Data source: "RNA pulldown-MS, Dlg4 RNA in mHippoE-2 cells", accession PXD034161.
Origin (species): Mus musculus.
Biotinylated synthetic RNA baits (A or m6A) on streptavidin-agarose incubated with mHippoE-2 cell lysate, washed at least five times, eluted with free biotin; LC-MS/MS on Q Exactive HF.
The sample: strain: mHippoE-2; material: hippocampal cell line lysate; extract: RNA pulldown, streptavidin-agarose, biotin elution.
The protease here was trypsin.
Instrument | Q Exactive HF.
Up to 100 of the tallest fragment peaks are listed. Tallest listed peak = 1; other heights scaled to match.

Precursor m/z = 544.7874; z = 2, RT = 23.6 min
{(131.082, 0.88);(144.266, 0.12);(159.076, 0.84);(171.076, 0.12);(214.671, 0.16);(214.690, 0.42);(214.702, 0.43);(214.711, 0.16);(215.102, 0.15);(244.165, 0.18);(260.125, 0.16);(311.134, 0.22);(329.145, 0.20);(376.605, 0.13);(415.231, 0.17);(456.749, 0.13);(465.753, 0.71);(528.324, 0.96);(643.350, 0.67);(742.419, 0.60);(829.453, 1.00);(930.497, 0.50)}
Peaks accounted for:
* 244.165 = y2+
* 528.324 = y4+
* 643.350 = y5+
* 742.419 = y6+
* 829.453 = y7+
* 415.231 = y7++
* 930.497 = y8+
* 465.753 = y8++
* 159.076 = b2+
* 260.125 = b3+
* 456.749 = y8-H2O++
* 329.145 = b4-H2O+
* 131.082 = a2+
* 215.102 = internal-VD
Suggested sequence: SATSVDQRPK
Chance of being right: 0.99
PTMs: none; Theoretical neutral mass: 1087.5622 Da; Precursor mass error: -1.8 ppm; Share of listed intensity explained: 80%; Bonds covered: 6 of 9; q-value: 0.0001; From protein: YTH domain-containing family protein 3 (Ythdf3, Q8BYK6); Position in protein: 2-11; Organism: Mus musculus